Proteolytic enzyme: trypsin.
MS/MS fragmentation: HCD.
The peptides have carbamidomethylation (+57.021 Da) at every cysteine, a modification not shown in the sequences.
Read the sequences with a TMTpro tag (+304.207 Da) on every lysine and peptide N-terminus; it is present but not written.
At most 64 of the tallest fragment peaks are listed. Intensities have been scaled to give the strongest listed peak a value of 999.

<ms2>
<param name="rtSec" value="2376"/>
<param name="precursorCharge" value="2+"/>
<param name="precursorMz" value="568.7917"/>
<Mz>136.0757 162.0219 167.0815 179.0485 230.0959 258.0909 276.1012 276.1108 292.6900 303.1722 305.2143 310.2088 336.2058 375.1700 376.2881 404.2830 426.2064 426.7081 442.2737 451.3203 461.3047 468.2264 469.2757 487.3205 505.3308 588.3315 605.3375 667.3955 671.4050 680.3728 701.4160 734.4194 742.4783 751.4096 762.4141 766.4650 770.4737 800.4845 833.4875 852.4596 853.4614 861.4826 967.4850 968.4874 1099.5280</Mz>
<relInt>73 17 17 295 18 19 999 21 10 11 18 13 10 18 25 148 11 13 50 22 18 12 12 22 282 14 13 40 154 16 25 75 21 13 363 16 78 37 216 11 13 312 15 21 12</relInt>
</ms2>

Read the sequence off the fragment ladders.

The precursor sits at m/z 568.7917 with charge 2+, so the neutral mass is 1135.569 Da.

y series read C-terminus first; origin at water plus a proton (19.018):
y1 179.0485: +160.0307 = C(+57.02)
y2 276.1012: +97.0527 = P
y3 375.1700: +99.0688 = V
Between the last y ion and the whole peptide (MH+): 761.41 = an open gap

b series, N-terminal residue first, counted from a proton (1.007):
b1 404.2830: +403.2757 = V with the terminal +304.21
b2 505.3308: +101.0478 = T
b4 762.4141: +257.0833 = a gap (could be C(+57.02) + P, or E + Q, in either order)
b5 861.4826: +99.0685 = V
Last b ion to whole peptide (MH+, less water): 257.08 = a gap (could be C(+57.02) + P, or E + Q, in either order)

Partial sequence: VT(257.0833 Da)VPC.

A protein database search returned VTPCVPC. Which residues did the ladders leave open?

- PC[+57.0215]: calculated 257.083, observed 257.0833
The peptide's calculated mass is 1135.569 Da.

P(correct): 0.95
Peak assignments: y1 (179.0485) | y2-H2O (258.0909) | y2 (276.1012) | cleaved tag (305.2143) | y3 (375.1700) | a1 (376.2881) | b1 (404.2830) | b2-H2O (487.3205) | b2 (505.3308) | a4 (734.4194) | b4 (762.4141) | a5 (833.4875) | b5 (861.4826)